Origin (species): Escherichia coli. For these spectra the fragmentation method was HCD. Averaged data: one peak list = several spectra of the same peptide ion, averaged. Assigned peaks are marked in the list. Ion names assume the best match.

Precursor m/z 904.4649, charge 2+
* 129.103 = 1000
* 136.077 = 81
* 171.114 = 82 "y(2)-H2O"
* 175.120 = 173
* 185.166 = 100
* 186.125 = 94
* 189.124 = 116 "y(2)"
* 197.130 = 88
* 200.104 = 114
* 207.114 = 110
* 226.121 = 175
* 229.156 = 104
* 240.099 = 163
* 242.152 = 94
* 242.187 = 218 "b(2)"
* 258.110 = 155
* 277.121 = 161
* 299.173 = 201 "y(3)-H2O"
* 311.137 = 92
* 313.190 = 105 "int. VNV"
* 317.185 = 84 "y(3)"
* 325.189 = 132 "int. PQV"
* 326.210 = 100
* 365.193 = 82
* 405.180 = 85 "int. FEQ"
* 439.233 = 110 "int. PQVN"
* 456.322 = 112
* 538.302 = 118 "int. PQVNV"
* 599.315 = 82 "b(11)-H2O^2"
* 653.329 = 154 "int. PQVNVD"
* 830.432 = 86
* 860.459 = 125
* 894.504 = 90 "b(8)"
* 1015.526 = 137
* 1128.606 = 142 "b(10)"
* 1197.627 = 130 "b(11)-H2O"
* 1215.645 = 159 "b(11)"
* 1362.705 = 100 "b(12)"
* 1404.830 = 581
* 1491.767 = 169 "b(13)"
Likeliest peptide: LKPQVNVDSFSFEQAV - 0.90
Elemental formula: C82H126N20O26; Monoisotopic mass: 1806.9152 Da; Stretches of unproven order: L1-K2, P3-D8, S9-F10, A15-V16